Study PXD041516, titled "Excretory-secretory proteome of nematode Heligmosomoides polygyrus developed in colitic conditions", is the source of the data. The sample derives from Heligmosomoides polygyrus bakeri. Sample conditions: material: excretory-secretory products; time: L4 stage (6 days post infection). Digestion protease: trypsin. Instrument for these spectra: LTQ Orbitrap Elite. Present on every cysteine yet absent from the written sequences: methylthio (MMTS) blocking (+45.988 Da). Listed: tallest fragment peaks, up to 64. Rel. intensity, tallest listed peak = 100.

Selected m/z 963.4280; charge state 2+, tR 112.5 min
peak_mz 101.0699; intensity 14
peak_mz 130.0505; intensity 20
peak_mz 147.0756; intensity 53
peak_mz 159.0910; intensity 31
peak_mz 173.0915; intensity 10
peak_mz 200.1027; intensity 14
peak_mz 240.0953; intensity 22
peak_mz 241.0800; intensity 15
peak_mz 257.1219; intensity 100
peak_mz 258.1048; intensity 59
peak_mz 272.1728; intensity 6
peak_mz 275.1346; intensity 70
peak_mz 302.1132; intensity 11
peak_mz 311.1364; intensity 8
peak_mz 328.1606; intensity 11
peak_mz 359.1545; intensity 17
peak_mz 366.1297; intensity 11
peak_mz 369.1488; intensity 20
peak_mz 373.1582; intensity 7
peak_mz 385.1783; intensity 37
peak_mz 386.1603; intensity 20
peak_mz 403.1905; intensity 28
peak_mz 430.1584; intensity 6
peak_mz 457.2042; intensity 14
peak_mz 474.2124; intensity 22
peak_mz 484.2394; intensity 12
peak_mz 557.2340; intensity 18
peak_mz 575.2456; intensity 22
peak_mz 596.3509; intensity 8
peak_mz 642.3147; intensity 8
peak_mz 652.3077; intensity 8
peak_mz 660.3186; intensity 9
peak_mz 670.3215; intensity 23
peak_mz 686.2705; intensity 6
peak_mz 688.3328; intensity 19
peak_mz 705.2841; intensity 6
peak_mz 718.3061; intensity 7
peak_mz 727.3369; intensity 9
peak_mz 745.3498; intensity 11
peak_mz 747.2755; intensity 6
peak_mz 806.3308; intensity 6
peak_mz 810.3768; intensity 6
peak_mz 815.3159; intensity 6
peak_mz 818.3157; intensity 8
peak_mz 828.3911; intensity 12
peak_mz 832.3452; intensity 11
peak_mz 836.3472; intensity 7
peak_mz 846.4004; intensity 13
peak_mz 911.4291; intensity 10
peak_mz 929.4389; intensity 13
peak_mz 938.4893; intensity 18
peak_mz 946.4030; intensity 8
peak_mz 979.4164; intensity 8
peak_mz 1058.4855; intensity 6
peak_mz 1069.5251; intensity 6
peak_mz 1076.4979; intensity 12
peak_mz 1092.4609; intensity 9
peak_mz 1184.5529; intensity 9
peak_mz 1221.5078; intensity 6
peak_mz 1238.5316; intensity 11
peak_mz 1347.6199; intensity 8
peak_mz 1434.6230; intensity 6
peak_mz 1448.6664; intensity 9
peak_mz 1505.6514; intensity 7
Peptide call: TAWDTLGTTFNDEAQQQ
Probability correct: 99%
Lower-ranked matches: n/a
Modifications: none
Chemical formula: C82H120N22O32
Calculated mass: 1924.8439 Da
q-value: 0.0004
Matched peaks:
mz,ion
101.0699,imm(Q)
130.0505,y_1-NH3
147.0756,y_1
159.0910,imm(W)
173.0915,b_2
200.1027,internal AQ
258.1048,y_2-NH3
275.1346,y_2
302.1132,internal WD
328.1606,internal AQQ
386.1603,y_3-NH3
403.1905,y_3
430.1584,internal NDEA
457.2042,y_4-NH3
557.2340,b_5-H2O
575.2456,b_5
670.3215,b_6-H2O
688.3328,b_6
718.3061,y_6
727.3369,b_7-H2O
745.3498,b_7
815.3159,y_7-NH3
828.3911,b_8-H2O
832.3452,y_7
846.4004,b_8
929.4389,b_9-H2O
979.4164,y_8
1076.4979,b_10-H2O
1221.5078,y_11-NH3
1238.5316,y_11
1434.6230,b_13-H2O
1505.6514,b_14-H2O